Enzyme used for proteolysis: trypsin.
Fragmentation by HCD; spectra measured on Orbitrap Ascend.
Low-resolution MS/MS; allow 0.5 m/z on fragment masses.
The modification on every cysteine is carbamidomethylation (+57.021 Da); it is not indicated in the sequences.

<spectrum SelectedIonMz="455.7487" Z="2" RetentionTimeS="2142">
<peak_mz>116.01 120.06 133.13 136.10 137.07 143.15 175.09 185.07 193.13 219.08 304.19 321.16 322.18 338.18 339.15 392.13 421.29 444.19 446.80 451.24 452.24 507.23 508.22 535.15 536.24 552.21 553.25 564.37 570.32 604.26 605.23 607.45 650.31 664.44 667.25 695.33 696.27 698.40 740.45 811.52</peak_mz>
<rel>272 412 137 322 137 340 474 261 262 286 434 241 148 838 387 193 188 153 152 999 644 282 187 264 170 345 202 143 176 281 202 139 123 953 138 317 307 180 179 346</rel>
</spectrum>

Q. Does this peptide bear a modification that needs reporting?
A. Yep: a heavy SILAC label on R7.

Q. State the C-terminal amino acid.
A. The residue is arginine (R).

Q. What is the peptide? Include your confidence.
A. VFGWVHR[+10.0083], 99%

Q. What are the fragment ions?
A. 120.06 = F immonium | 185.07 = y1 | 219.08 = a2 | 421.29 = y3 | 446.80 = precursor-H2O^2 | 607.45 = y4 | 664.44 = y5 | 811.52 = y6